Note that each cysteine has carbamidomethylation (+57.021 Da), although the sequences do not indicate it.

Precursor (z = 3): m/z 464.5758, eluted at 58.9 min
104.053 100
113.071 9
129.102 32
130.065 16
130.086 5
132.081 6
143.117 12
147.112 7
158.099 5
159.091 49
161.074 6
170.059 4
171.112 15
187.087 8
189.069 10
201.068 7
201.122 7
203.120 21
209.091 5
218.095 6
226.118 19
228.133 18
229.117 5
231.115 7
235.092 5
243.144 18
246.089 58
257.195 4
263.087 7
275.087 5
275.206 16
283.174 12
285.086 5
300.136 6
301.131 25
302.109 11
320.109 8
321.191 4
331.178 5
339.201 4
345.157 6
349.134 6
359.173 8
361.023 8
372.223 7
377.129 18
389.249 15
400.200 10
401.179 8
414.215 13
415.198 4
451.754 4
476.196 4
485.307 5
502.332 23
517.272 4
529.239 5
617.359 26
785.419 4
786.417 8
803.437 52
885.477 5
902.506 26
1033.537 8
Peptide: LGGMMVWDLNKK
Assignment confidence: 99%
Error: -3.3 ppm | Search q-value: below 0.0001 | Observed mass: 1390.706 Da
Peak identities: {"104.053": "Imm-M", "129.102": "y_1-H2O", "130.086": "y_1-NH3", "143.117": "a_2", "147.112": "y_1", "159.091": "Imm-W", "161.074": "int(GM-CO)", "171.112": "b_2", "189.069": "int(GM)", "201.122": "int(DL-CO)", "203.120": "int(MV-CO)", "228.133": "b_3", "229.117": "int(DL)", "231.115": "int(MV)", "235.092": "int(MM-CO)", "243.144": "int(NK)", "246.089": "int(GGM)", "257.195": "y_2-H2O", "263.087": "int(MM)", "275.206": "y_2", "302.109": "int(WD)", "320.109": "int(GMM)", "331.178": "a_4", "359.173": "b_4", "372.223": "y_3-NH3", "377.129": "int(GGMM)", "389.249": "y_3", "401.179": "int(VWD)", "415.198": "int(WDL)", "451.754": "y_7²⁺", "485.307": "y_4-NH3", "502.332": "y_4", "517.272": "y_8²⁺", "529.239": "int(WDLN)", "617.359": "y_5", "785.419": "y_6-H2O", "786.417": "y_6-NH3", "803.437": "y_6", "885.477": "y_7-NH3", "902.506": "y_7", "1033.537": "y_8"}

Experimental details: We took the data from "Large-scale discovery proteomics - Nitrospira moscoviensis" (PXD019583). Sample organism: Nitrospira moscoviensis. Sample details: run type: fraction series; strain: M-1; genome: NZ_CP011801.1; material: cells; medium: NOB mineral salts medium with nitrite; setting: membrane bioreactor, steady state; extract: soluble protein fraction, high pH reversed-phase fractionated; fraction: high pH fraction 8. Cleaved with trypsin. Data were collected on Q Exactive.